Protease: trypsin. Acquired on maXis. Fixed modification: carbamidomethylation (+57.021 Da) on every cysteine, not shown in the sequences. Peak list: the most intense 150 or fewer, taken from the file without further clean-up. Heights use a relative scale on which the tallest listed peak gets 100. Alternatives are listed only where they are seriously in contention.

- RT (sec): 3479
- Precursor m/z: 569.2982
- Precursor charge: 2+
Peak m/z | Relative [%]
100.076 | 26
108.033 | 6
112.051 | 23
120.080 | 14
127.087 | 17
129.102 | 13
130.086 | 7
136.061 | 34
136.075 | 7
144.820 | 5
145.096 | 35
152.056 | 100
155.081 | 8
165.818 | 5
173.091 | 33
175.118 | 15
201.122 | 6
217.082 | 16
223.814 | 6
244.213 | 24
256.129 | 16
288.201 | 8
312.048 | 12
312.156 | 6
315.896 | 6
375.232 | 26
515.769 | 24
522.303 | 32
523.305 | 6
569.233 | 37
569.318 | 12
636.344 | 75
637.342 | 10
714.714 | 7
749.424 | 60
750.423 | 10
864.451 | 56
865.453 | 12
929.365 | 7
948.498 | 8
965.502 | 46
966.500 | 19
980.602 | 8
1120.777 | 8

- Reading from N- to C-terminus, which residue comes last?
  Arginine, i.e. R.

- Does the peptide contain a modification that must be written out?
  No, none to report.

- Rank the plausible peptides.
  1. ATTDLNFSLR: 0.99

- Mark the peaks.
  - 120.080: imm F
- 145.096: a2
- 155.081: b2-H2O
- 173.091: b2
- 175.118: y1
- 201.122: int SL
- 217.082: int TD
- 256.129: b3-H2O
- 288.201: y2
- 375.232: y3
- 522.303: y4
- 523.305: y4 isotope
- 636.344: y5
- 637.342: y5 isotope
- 749.424: y6
- 750.423: y6 isotope
- 864.451: y7
- 865.453: y7 isotope
- 965.502: y8
- 966.500: y8 isotope